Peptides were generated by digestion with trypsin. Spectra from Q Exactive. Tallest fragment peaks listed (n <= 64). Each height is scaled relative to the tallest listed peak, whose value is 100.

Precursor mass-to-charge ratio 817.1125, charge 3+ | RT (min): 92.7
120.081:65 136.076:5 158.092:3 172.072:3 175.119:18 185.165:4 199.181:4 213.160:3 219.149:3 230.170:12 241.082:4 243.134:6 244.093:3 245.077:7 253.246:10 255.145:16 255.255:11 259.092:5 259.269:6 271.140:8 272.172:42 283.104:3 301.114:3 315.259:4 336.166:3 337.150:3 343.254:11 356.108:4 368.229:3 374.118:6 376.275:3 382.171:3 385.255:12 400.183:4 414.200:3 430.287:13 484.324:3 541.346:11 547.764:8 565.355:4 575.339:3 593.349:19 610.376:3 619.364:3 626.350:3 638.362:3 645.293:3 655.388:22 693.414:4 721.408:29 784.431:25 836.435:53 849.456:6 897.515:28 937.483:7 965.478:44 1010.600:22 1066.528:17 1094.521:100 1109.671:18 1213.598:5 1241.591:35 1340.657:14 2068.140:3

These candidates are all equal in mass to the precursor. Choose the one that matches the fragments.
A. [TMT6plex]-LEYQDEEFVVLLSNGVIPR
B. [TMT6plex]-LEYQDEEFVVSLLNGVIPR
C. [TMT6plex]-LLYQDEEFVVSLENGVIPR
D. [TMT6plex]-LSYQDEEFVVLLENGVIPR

It is D, [TMT6plex]-LSYQDEEFVVLLENGVIPR. Series b and y, matched ions: 7 for A, 7 for B, 9 for C and 19 for D.

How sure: 99%
Peak identities: Imm-F = 120.081 | Imm-Y = 136.076 | y1-NH3 = 158.092 | NG internal = 172.072 | y1 = 175.119 | VL-CO internal = 185.165 | VL internal = 213.160 | whole tag = 230.170 | EE-H2O internal = 241.082 | LE internal = 243.134 | QD internal = 244.093 | DE internal = 245.077 | y2-NH3 = 255.145 | EE internal = 259.092 | NGV internal = 271.140 | y2 = 272.172 | ENG-H2O internal = 283.104 | ENG internal = 301.114 | a1 = 315.259 | b1 = 343.254 | DEE-H2O internal = 356.108 | y3-NH3 = 368.229 | DEE internal = 374.118 | y3 = 385.255 | ENGV internal = 400.183 | LENG internal = 414.200 | b2 = 430.287 | y4 = 484.324 | y5 = 541.346 | a3 = 565.355 | b3-H2O = 575.339 | b3 = 593.349 | y6-NH3 = 638.362 | y6 = 655.388 | a4 = 693.414 | b4 = 721.408 | y7 = 784.431 | b5 = 836.435 | y8 = 897.515 | a6 = 937.483 | b6 = 965.478 | y9 = 1010.600 | a7 = 1066.528 | b7 = 1094.521 | y10 = 1109.671 | a8 = 1213.598 | b8 = 1241.591 | b9 = 1340.657